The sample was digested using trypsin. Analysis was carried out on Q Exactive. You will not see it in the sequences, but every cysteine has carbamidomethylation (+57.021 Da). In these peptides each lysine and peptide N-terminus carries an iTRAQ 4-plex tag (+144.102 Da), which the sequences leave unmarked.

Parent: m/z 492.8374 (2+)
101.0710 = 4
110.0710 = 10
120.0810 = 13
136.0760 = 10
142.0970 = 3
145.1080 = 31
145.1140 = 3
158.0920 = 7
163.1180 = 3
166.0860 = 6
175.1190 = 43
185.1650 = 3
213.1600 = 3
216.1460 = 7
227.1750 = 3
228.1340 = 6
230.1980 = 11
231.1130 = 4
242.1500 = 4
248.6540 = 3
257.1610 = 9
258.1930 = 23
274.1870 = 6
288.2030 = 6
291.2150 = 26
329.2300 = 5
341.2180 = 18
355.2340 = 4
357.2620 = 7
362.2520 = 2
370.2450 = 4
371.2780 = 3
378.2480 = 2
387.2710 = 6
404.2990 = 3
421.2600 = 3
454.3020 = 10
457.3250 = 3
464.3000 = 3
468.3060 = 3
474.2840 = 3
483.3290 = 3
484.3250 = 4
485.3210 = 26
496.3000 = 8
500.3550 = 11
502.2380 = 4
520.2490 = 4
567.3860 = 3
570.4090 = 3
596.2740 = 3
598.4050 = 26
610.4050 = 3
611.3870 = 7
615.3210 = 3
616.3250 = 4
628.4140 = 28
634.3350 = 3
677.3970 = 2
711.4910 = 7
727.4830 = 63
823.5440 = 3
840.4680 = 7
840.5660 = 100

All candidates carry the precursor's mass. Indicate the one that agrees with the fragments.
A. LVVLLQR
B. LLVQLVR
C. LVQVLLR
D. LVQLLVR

D; LVQLLVR. Totals of matched b and y ions: 5 for A, 8 for B, 8 for C and 11 for D.

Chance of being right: 0.99
Fragment matches: 175.12 = y1 | 274.19 = y2 | 387.27 = y3 | 500.36 = y4 | 628.41 = y5 | 727.48 = y6 | 258.19 = b1 | 357.26 = b2 | 485.32 = b3 | 598.41 = b4 | 711.49 = b5 | 158.09 = y1-NH3 | 257.16 = y2-NH3 | 370.25 = y3-NH3 | 483.33 = y4-NH3 | 611.39 = y5-NH3 | 230.20 = a1 | 457.33 = a3 | 570.41 = a4 | 484.33 = p-NH3++ | 185.17 = int LV-CO | 213.16 = int LV | 227.18 = int LL | 228.13 = int VQ | 242.15 = int QL | 341.22 = int VQL | 355.23 = int QLL | 454.30 = int VQLL | 101.07 = Imm-Q | 145.11 = cleaved tag